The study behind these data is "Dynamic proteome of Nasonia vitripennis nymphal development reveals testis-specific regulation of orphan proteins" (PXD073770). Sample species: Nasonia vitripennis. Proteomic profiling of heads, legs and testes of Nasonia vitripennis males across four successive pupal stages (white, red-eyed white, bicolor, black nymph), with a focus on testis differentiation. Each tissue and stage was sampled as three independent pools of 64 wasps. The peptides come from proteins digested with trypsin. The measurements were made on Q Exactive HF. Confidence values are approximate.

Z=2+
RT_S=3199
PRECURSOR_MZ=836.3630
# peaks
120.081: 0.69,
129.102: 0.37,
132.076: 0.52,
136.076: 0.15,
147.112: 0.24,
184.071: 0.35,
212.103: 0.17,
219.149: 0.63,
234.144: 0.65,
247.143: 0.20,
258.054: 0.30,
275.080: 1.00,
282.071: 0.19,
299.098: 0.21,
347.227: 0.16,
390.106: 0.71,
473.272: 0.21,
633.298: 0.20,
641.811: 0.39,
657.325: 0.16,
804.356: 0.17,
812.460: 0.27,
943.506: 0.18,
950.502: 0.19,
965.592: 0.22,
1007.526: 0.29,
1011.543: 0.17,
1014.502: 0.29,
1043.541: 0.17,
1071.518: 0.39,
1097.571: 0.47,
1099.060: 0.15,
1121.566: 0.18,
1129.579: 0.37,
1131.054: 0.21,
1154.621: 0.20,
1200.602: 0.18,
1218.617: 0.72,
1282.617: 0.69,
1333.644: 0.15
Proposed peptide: NC(+57.02)DPNGPLM(+15.99)M(+15.99)YISK
Confidence in the match: 99%
Modified residues: carbamidomethylation on C2, oxidation on M9 and oxidation on M10
Precursor error: +0.7 ppm
Explained intensity: 58%
Bonds covered: 9 of 13
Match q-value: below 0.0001
Source protein: Tr-type G domain-containing protein (A0A7M7G7I0)
Precursor neutral mass: 1670.711 Da
Stretches of unproven order: N1-C2, P4-N5, P7-L8, M10-Y11
What each peak is: {"y1-H2O": 129.102, "imm. Y": 136.076, "y1": 147.112, "internal-PN": 212.103, "y2": 234.144, "b2-NH3": 258.054, "b2": 275.080, "y3": 347.227, "b3": 390.106, "y11-NH3 2+": 633.298, "y11 2+": 641.811, "y5": 657.325, "y6": 804.356, "y8-CH4SO": 950.502, "y9-CH4SO": 1007.526, "y8": 1014.502, "y9": 1071.518, "y10-CH4SO": 1121.566, "y11-CH4SO": 1218.617, "y11": 1282.617, "y12-CH4SO": 1333.644}